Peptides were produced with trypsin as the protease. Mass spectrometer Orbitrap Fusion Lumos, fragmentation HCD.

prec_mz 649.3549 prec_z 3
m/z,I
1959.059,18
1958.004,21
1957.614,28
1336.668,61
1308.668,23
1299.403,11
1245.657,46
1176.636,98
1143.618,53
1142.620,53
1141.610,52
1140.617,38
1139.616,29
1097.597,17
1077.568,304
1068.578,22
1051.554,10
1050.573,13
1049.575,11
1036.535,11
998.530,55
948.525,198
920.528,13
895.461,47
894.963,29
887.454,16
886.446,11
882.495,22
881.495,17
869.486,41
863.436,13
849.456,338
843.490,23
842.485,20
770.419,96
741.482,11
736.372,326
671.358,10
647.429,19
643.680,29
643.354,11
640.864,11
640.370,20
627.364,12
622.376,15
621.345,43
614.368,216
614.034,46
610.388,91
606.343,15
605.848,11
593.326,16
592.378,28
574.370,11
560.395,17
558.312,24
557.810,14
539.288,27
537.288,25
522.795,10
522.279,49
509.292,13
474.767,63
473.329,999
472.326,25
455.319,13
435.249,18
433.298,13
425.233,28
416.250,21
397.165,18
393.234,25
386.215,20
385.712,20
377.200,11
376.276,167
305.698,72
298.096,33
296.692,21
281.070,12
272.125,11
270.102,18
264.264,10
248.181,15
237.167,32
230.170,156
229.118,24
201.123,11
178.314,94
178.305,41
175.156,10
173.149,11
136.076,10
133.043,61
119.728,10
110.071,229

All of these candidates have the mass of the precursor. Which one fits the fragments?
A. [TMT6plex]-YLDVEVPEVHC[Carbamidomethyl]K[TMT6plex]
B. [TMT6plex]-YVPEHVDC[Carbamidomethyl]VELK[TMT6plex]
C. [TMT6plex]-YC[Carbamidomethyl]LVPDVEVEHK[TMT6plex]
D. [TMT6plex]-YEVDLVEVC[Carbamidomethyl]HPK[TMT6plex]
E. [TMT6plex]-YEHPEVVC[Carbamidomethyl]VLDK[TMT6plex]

[TMT6plex]-YEVDLVEVC[Carbamidomethyl]HPK[TMT6plex], listed as D.

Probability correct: 0.99
Fragment matches: 376.276 is y1 +K[TMT6plex] | 473.329 is y2 +P | 237.167 is y2 2+ | 610.388 is y3 +H | 305.698 is y3 2+ | 770.419 is y4 +C[Carbamidomethyl] | 385.712 is y4 2+ | 869.486 is y5 +V | 435.249 is y5 2+ | 998.530 is y6 +E | 1097.597 is y7 +V | 605.848 is y8 2+ +L | 393.234 is b1 +[TMT6plex]-Y | 522.279 is b2 +E | 621.345 is b3 +V | 736.372 is b4 +D | 849.456 is b5 +L | 948.525 is b6 +V | 1077.568 is b7 +E | 1176.636 is b8 +V | 1336.668 is b9 +C[Carbamidomethyl] | 455.319 is y2-H2O | 592.378 is y3-H2O | 377.200 is y4-NH3 2+ | 920.528 is a6 | 1049.575 is a7 | 1308.668 is a9 | 643.354 is p-H2O 3+ | 643.680 is p-NH3 3+ | 201.123 is int EV-CO | 229.118 is int EV | 270.102 is int C[Carbamidomethyl]H-CO | 298.096 is int C[Carbamidomethyl]H | 397.165 is int VC[Carbamidomethyl]H | 110.071 is immonium H | 133.043 is immonium C(cam) | 136.076 is immonium Y | 230.170 is intact tag | 386.215 is y4 2+ 13C | 1050.573 is a7 13C